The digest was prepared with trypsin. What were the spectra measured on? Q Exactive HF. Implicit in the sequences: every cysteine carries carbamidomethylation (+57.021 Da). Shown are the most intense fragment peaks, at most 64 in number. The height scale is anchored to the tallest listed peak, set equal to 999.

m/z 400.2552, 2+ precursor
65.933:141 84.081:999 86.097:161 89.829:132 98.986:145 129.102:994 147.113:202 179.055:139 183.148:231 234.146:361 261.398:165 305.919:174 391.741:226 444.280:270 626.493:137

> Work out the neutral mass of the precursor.
In daltons, 798.496, from (m/z − 1.00728) × 2.

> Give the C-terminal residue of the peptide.
Lysine [K].

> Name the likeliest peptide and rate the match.
KVQPISK, secure, 98%

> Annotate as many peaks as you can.
84.081,imm(K-NH3)
86.097,imm(L/I)
129.102,y1-H2O
147.113,y1
234.146,y2
391.741,precursor-NH3^2
444.280,y4

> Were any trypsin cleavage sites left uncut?
Uncut after K1; total 1.

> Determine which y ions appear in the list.
y1, y2 and y4.

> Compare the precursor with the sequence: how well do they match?
The error is -0.6 ppm relative to the theoretical m/z of 400.2554.

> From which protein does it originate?
DNA-directed RNA polymerase subunit beta' (rpoC, A0ABM5M3F4), residues 1182 to 1188.